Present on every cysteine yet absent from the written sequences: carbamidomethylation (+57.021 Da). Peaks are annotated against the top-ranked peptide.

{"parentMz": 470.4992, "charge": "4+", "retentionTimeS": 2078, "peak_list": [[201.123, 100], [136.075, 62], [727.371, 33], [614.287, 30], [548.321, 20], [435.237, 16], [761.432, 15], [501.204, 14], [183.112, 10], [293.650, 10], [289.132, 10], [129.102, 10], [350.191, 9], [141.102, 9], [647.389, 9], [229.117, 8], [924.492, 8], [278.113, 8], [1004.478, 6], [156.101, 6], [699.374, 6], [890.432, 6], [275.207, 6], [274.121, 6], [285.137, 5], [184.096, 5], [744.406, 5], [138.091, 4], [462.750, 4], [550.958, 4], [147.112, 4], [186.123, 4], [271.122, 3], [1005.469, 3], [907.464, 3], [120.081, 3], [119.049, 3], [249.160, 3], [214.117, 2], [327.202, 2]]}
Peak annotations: 147.112 is y1, 275.207 is y2, 435.237 is y3, 548.321 is y4, 647.389 is y5, 761.432 is y6, 924.492 is y7, 462.750 is y7 2+, 550.958 is y14 3+, 229.117 is b2, 614.287 is b6, 129.102 is y1-H2O, 744.406 is y6-NH3, 907.464 is y7-NH3, 201.123 is a2, 186.123 is NV-CO internal, 214.117 is NV internal, 274.121 is IC internal, 278.113 is YN internal, 289.132 is CK internal, 327.202 is NVI internal, 136.075 is immonium Y
Plausible peptides: {"DLGGRDDLLYNVICKK": "almost certain, 98%"}
Formula: C81H135N23O26S; Theoretical neutral mass: 1877.9669 Da; Share of listed intensity explained: 71%; Backbone bonds with an ion: 9 of 15; From protein: Ephrin type-B receptor 3 (EPHB3, P54753); Residues: 364-379; Species: Homo sapiens; Measured neutral mass: 1877.968 Da; Residues the ladder does not order: D1-L2, G3-D6, D7-L9

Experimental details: organism=Homo sapiens. The sample: material: urine; clinical group: healthy; extract: protein fraction (ultrafiltration retentate, digested); fraction: fraction 6; method: LC-MS/MS, Q Exactive. Tandem mass spectra were obtained by HCD.